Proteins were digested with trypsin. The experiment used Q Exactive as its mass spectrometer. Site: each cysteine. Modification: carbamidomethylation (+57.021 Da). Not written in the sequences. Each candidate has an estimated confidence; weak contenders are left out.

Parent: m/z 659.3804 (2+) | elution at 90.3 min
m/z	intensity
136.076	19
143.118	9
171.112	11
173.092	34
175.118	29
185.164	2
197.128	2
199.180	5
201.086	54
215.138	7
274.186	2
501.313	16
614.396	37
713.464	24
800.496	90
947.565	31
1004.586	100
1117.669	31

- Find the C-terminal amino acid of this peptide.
  Arginine [R].

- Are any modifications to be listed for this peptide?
  No modification to report.

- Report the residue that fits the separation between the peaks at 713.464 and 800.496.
  The step is 87.032; serine (S) has residue mass 87.032 and matches it.

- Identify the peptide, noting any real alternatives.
  AELGFSVINLVR (99%)

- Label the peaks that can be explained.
  y(1) at 175.118; y(2) at 274.186; y(4) at 501.313; y(5) at 614.396; y(6) at 713.464; y(7) at 800.496; y(8) at 947.565; y(9) at 1004.586; y(10) at 1117.669; b(2) at 201.086; a(2) at 173.092; int. LG-CO at 143.118; int. LG at 171.112

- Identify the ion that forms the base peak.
  The m/z 1004.586 peak is y(9), meaning the last 9 residues (GFSVINLVR), charge 1+.

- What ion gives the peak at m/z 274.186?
  m/z 274.186: y(2), the last 2 residues (VR), charge 1+.